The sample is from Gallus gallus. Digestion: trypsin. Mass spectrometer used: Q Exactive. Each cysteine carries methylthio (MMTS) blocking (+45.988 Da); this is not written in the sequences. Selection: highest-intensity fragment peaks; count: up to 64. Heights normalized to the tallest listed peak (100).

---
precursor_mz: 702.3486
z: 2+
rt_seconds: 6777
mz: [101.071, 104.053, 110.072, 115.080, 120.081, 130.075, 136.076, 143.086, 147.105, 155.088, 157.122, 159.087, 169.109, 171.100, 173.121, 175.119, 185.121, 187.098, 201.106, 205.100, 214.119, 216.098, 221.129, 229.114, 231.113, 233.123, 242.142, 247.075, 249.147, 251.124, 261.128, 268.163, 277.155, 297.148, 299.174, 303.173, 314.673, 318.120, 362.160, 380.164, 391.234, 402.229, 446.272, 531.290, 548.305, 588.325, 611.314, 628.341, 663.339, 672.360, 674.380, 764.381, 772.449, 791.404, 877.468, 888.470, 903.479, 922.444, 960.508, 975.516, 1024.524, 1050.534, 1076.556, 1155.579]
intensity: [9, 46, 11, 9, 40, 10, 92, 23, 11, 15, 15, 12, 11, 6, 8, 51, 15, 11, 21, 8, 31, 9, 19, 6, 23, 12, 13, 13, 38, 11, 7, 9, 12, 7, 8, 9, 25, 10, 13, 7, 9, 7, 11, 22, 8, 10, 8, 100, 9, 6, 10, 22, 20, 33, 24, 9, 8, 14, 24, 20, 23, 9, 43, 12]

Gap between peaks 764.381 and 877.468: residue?
The interval measures 113.087 and matches leucine or isoleucine (L/I), residue mass 113.084.

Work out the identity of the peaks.
immonium M at 104.053; immonium F at 120.081; a2 at 221.129; b2-H2O at 231.113; b3-H2O at 362.160; b3 at 380.164; y5 at 548.305; y6 at 663.339; y7 at 764.381; y8 at 877.468; y9 at 1024.524; y10 at 1155.579

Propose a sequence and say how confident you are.
- FTMFLTDSSNIK (99%)